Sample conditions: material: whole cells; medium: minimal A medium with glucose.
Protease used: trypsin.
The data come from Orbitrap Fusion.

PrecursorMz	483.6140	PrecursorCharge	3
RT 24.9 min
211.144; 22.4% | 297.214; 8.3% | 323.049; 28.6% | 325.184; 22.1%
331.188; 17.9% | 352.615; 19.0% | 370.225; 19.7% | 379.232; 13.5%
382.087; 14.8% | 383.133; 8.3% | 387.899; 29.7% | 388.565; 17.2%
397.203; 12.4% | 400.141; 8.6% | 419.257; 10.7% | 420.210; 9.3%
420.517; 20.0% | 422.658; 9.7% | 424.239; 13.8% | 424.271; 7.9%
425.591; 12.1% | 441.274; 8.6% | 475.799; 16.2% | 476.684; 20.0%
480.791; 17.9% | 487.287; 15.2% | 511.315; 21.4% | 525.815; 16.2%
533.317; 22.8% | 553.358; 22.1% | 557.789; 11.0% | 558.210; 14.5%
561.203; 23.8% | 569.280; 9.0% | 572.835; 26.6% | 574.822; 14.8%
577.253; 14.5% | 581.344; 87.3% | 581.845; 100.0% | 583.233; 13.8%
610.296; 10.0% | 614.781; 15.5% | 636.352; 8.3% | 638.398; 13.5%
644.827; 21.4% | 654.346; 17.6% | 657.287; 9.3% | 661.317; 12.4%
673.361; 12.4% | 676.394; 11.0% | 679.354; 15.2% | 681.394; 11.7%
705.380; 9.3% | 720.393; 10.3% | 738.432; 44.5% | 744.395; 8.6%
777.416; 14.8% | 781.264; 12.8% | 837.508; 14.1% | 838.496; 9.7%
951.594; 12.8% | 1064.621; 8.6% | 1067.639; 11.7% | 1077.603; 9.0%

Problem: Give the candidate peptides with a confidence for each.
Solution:
#1 SSIPNLVGQIHKR [secure, 99%]

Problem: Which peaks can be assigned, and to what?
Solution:
  553.36 y4
  738.43 y6
  837.51 y7
  419.26 y7^2
  475.80 y8^2
  1064.62 y9
  581.34 y10^2
  387.90 y10^3
  425.59 y11^3
  681.39 y12^2
  572.84 y10-NH3^2
  581.85 y10^2 iso1